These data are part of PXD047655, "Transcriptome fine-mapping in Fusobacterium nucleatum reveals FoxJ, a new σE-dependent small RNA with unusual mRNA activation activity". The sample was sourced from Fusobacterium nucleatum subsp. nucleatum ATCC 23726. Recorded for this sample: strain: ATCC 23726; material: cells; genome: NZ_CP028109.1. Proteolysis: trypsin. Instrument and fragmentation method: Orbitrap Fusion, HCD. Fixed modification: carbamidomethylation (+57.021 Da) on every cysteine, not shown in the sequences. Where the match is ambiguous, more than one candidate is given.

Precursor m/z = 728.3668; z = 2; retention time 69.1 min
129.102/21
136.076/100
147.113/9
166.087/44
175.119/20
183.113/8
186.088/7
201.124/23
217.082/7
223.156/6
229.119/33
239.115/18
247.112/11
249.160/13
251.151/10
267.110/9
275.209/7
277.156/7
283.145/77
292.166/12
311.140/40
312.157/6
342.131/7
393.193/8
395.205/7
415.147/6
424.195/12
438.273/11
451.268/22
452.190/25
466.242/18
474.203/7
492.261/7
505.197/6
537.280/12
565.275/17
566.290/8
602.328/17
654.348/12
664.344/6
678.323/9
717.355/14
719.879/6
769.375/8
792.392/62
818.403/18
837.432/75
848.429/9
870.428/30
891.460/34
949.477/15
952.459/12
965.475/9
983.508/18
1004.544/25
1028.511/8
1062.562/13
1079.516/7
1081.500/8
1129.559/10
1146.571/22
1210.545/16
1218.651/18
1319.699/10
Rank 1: ANEHLVPEDYIR [0.99]
Modifications: none; Bond coverage: 7 of 11; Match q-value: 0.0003; Protein match: DNA mismatch repair protein MutS (mutS, Q8RFK2); Protein's organism: Fusobacterium nucleatum; Order not shown by the fragments: A1-N2, E3-H4, P7-E8, Y10-I11
Identified fragments:
y1+ 175.119
y3+ 451.268
y4+ 566.290
y6+ 792.392
y7+ 891.460
y8+ 1004.544
b2+ 186.088
b4+ 452.190
b5+ 565.275
b6+ 664.344
a4+ 424.195
a5+ 537.280
int PED 342.131
int PEDY 505.197
Y immonium 136.076
Likely co-fragmented peptide: YFYLTDSEYKK, charge 2, m/z 728.85; its peaks: y1+ 147.113, y2+ 275.209, b2+ 311.140, y3+ 438.273, b3+ 474.203, y5+ 654.348, y6+ 769.375, y7+ 870.428, y8+ 983.508, y9+ 1146.571